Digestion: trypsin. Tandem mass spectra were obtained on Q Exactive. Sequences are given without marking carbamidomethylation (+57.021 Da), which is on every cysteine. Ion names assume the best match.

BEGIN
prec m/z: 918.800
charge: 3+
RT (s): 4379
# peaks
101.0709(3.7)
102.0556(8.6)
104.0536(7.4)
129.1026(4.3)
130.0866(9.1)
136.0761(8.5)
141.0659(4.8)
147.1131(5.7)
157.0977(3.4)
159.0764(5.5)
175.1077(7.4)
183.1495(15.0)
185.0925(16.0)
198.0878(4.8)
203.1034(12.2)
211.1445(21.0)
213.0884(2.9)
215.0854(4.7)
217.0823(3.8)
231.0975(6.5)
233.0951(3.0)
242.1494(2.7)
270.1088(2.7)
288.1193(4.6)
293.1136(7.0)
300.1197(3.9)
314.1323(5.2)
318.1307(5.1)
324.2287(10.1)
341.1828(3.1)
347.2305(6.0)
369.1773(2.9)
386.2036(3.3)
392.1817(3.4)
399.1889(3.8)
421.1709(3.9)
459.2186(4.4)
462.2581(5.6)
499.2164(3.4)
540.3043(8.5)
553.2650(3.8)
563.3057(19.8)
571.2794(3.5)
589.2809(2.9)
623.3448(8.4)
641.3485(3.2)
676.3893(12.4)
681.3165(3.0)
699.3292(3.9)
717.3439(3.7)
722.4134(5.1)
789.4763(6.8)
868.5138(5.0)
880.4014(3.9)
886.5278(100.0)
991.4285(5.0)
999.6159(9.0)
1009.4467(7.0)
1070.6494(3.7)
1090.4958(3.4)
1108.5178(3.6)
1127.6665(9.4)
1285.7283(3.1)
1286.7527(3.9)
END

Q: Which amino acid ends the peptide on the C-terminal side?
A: Lysine, written K.

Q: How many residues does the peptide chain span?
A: 26 residues.

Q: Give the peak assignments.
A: 147.1131 -> y1, 347.2305 -> y3, 462.2581 -> y4, 563.3057 -> y5, 676.3893 -> y6, 789.4763 -> y7, 886.5278 -> y8, 999.6159 -> y9, 1070.6494 -> y10, 1127.6665 -> y11, 1285.7283 -> y13, 203.1034 -> b2, 589.2809 -> b6, 717.3439 -> b7, 880.4014 -> b8, 1009.4467 -> b9, 1108.5178 -> b10, 129.1026 -> y1-H2O, 130.0866 -> y1-NH3, 868.5138 -> y8-H2O, 185.0925 -> b2-H2O, 314.1323 -> b3-H2O, 571.2794 -> b6-H2O, 699.3292 -> b7-H2O, 175.1077 -> a2, 141.0659 -> internal GT-H2O, 159.0764 -> internal GT, 183.1495 -> internal IP-CO, 211.1445 -> internal IP, 213.0884 -> internal TE-H2O, 215.0854 -> internal MT-H2O, 217.0823 -> internal ES, 231.0975 -> internal TE, 233.0951 -> internal MT, 242.1494 -> internal LQ, 270.1088 -> internal TEG-H2O, 288.1193 -> internal TEG, 293.1136 -> internal YE, 300.1197 -> internal TES-H2O, 318.1307 -> internal TES, 324.2287 -> internal IPL, 386.2036 -> internal SGLQ, 392.1817 -> internal YEV, 421.1709 -> internal QYE, 540.3043 -> internal PLITD, 641.3485 -> internal PLITDT, 101.0709 -> immonium Q, 102.0556 -> immonium E, 104.0536 -> immonium M, 136.0761 -> immonium Y

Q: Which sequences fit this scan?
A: TTESGLQYEVMTEGTGAIPLITDTVK (high)